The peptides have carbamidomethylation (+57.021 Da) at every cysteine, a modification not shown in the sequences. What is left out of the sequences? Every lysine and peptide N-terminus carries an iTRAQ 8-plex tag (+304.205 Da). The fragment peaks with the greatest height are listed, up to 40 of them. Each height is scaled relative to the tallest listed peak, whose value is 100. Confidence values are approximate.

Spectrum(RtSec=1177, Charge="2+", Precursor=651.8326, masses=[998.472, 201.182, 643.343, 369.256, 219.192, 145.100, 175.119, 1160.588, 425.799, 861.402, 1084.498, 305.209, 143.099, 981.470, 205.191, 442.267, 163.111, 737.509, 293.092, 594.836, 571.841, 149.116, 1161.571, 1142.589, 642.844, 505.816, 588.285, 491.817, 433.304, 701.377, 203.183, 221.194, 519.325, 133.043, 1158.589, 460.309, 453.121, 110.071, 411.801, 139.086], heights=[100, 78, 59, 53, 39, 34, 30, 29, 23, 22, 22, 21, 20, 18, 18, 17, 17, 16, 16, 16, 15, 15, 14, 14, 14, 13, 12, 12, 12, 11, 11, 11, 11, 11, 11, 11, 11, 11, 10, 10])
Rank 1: HCIHFER
Confidence: 90%
Close rivals: none found
Modified residues: only the fixed ones | Intensity explained: 17% | Bond coverage: 4 of 6 | Organism: Penaeus vannamei | Measured neutral mass: 1301.651 Da | Order not fixed by the main ion series: H4-E6
What each peak is: 110.071 = imm. H; 133.043 = imm. C(cam); 175.119 = y1+; 305.209 = tag ion; 442.267 = b1+; 588.285 = y4+; 642.844 = prec-H2O++; 701.377 = y5+; 861.402 = y6+

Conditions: The sample material stems from Penaeus vannamei. The sample: material: hepatopancreas; treatment: white spot syndrome virus infection; time: 12 h post infection. Protease: trypsin. MS instrument: Q Exactive HF.